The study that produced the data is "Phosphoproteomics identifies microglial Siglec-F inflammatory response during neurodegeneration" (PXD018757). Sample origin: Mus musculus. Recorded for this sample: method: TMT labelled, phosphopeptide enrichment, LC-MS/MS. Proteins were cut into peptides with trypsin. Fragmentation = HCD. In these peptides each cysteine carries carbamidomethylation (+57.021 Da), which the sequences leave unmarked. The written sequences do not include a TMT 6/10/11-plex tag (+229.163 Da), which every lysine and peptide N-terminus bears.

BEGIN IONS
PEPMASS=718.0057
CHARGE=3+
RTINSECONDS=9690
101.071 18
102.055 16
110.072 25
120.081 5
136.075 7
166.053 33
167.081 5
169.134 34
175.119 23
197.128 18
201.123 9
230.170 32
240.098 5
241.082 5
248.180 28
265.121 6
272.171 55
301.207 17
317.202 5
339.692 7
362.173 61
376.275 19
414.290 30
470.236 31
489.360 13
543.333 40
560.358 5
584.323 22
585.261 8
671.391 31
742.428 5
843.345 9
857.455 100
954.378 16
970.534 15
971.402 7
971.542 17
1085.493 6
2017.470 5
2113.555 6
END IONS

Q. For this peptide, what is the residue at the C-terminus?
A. Arginine (R)

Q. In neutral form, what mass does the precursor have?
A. M = (m/z − 1.00728) × 3 = 2150.995 Da.

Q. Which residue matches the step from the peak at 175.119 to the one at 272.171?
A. Gap: 97.052 | Match: proline (P) | Residue mass: 97.053

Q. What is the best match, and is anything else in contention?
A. AIEQADLLQEEDES[+79.9663]PR, secure

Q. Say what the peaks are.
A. imm. Q = 101.07 | imm. E = 102.06 | y(1) = 175.12 | cleaved tag = 230.17 | y(2) = 272.17 | b(1) = 301.21 | b(2) = 414.29 | y(4)-H3PO4 = 470.24 | b(3) = 543.33 | y(5)-H3PO4 = 585.26 | b(4) = 671.39 | b(5) = 742.43 | y(7)-H3PO4 = 843.35 | b(6) = 857.46 | b(7) = 970.53 | y(8)-H3PO4 = 971.40 | b(7) M+1 = 971.54

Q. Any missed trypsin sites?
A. No, none.

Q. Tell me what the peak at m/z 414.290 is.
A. The ion at m/z 414.290 is b(2), corresponding to the first 2 residues (AI), charge 1+.

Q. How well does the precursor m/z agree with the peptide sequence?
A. The computed m/z is 718.0051; the error is therefore +0.8 ppm.

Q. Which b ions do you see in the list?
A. b1, b2, b3, b4, b5, b6 and b7.